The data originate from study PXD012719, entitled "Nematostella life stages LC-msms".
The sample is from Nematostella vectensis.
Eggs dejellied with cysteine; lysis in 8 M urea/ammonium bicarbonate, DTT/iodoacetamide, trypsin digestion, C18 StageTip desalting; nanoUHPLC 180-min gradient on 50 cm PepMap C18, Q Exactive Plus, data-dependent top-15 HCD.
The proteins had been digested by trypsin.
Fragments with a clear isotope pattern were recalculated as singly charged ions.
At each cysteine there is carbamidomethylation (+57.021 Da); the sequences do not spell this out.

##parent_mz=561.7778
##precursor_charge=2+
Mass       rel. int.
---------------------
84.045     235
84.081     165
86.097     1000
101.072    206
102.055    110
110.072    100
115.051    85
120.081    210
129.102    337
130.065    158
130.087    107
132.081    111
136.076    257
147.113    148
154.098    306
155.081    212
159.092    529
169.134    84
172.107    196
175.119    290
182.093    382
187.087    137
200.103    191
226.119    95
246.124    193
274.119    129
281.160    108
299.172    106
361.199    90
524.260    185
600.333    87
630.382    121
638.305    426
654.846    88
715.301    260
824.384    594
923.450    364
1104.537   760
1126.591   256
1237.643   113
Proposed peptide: QAVWNYWR (0.99)
Precursor mass error: +0.3 ppm; Taxon: Nematostella vectensis
Ions assigned: 84.045 Q-NH3 immonium; 101.072 a1; 136.076 Y immonium; 159.092 W immonium; 172.107 a2; 175.119 y1; 182.093 b2-H2O; 200.103 b2; 281.160 b3-H2O; 299.172 b3; 361.199 y2; 524.260 y3; 638.305 y4; 824.384 y5; 923.450 y6